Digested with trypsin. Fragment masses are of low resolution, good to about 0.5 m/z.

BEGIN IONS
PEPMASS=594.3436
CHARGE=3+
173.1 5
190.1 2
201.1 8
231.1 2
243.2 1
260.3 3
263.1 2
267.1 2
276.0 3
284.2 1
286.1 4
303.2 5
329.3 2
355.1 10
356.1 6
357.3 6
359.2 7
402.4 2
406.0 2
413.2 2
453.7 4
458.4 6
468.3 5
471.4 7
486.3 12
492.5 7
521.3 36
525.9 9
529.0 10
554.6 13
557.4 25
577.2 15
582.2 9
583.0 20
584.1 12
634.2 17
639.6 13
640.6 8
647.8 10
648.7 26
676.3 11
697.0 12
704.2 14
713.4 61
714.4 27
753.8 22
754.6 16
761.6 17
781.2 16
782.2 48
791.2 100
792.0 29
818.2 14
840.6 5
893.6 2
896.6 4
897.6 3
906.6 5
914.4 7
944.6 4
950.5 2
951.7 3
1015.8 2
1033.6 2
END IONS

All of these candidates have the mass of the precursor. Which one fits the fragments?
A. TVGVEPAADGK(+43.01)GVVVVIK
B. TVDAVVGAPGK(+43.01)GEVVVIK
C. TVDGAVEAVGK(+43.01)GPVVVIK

Selected: A, TVGVEPAADGK(+43.01)GVVVVIK.

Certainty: 85%
What each peak is: a2 at 173.1; b2 at 201.1; y2 at 260.3; y3 at 359.2; y4 at 458.4; b5-H2O at 468.3; y9^2 at 471.4; b5 at 486.3; b11-H2O^2 at 525.9; y10^2 at 529.0; y5 at 557.4; y13^2 at 648.7; y7 at 713.4; y7 iso1 at 714.4; b16^2 at 761.6; y16-H2O^2 at 782.2; y16^2 at 791.2; b17^2 at 818.2